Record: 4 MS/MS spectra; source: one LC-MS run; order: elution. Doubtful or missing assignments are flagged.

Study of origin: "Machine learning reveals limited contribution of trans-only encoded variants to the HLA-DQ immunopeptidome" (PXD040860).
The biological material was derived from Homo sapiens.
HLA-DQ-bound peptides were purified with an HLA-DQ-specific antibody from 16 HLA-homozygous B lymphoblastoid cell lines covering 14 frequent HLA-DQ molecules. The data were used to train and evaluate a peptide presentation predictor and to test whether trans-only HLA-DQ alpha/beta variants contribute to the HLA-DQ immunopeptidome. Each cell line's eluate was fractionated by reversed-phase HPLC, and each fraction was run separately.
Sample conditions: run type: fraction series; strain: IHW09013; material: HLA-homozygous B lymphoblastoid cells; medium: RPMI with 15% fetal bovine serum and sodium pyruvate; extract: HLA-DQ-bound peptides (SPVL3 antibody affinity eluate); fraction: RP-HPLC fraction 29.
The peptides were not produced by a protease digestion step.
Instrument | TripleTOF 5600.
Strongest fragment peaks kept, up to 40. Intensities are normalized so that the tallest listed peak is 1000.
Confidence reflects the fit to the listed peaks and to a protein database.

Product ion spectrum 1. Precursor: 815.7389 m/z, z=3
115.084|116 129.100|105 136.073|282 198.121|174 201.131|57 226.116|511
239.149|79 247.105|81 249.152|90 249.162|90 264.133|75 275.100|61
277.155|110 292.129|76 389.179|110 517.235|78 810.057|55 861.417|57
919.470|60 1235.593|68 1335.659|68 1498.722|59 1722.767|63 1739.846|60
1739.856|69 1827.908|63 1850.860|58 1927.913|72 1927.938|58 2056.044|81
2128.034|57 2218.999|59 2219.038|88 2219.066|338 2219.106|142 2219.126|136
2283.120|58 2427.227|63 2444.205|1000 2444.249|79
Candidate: PQYQTWEEFSRAAEKLYLAD
How sure: 0.90
Intensity explained: 27% | Bond coverage: 5 of 19 | Taxon: Homo sapiens
Identified fragments: 136.073 = imm(Y), 198.121 = a2, 226.116 = b2, 389.179 = b3, 517.235 = b4, 810.057 = parent-17(3+), 1827.908 = y15, 2128.034 = b17

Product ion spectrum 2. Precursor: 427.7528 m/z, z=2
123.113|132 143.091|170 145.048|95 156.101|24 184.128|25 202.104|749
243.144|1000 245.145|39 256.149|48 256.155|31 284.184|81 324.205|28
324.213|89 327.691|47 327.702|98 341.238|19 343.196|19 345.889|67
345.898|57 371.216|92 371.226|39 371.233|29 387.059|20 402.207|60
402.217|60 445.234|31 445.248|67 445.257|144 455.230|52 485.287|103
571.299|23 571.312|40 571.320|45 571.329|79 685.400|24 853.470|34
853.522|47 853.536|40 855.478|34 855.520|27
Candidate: no confident match

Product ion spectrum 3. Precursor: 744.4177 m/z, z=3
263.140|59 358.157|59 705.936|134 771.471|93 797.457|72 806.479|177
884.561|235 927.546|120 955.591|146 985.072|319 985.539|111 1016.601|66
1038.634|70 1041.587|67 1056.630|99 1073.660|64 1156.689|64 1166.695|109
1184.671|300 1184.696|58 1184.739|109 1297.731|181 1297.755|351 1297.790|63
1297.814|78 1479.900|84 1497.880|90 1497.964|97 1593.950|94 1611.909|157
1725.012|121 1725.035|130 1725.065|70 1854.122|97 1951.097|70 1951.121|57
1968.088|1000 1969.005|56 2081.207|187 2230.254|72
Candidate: APPVRHLIATQLLSNLEDIM
How sure: 0.99
Intensity explained: 48% | Bond coverage: 13 of 19 | Taxon: Homo sapiens
Identified fragments: 263.140 = y2, 358.157 = internal LED, 705.936 = b13(2+), 771.471 = b7, 797.457 = b15-18(2+), 806.479 = b15(2+), 884.561 = b8, 927.546 = b17(2+), 955.591 = b9, 985.072 = b18(2+), 1038.634 = b10-18, 1041.587 = b19(2+), 1056.630 = b10, 1156.689 = a11, 1166.695 = b11-18, 1184.696 = b11, 1297.790 = b12, 1479.900 = b14-18, 1497.880 = b14, 1593.950 = b15-18, 1611.909 = b15, 1725.012 = b16, 1854.122 = b17, 1951.097 = b18-18

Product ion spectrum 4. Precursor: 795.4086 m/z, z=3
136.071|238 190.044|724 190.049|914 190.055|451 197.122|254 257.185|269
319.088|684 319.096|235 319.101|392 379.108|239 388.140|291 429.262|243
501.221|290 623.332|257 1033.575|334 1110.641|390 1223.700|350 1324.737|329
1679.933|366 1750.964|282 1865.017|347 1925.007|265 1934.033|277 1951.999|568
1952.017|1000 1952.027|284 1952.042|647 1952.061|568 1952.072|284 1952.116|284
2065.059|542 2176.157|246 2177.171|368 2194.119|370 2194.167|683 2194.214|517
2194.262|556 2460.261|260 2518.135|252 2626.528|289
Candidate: [Acetyl]-M[Oxidation]ELSDANLQTLTEYLKKTLD
How sure: 0.90
Intensity explained: 21% | Bond coverage: 7 of 19 | Taxon: Homo sapiens
Identified fragments: 190.055 = b1, 319.096 = b2, 501.221 = b4-18, 1033.575 = y18(2+), 1110.641 = y9, 1223.700 = y10, 1324.737 = y11, 1679.933 = y14, 1750.964 = y15, 2177.171 = y19-18